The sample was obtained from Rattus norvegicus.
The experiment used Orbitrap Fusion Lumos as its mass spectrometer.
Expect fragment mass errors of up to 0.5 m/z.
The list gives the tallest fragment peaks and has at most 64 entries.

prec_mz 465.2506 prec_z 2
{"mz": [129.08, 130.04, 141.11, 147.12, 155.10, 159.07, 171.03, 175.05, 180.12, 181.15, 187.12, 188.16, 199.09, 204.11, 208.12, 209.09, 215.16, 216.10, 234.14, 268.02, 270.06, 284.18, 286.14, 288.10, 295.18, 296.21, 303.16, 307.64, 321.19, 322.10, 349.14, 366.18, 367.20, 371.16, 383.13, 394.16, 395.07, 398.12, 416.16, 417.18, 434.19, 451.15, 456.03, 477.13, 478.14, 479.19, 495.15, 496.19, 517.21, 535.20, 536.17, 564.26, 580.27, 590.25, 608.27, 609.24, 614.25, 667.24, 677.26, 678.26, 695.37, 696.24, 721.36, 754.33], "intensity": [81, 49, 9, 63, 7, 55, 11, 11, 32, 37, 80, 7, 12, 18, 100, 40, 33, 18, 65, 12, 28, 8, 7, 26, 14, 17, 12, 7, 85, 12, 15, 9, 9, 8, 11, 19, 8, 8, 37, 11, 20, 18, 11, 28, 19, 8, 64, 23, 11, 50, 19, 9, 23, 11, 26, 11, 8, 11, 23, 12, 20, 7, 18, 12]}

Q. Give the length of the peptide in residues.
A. It has 9 residues.

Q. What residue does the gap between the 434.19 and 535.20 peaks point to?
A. The gap amounts to 101.01; the matching residue is threonine (T) at residue mass 101.05.

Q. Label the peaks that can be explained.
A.
y1+	147.12
y2+	234.14
y3+	321.19
y4+	434.19
y5+	535.20
y7+	721.36
b3+	296.21
y1-H2O+	129.08
y3-H2O+	303.16
a2+	181.15
a4+	367.20
y5+ iso1	536.17

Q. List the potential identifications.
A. (-nh3)-QPSVTISSK (99%)

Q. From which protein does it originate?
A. Neurofilament medium polypeptide (Nefm, P12839), residues 427 to 435.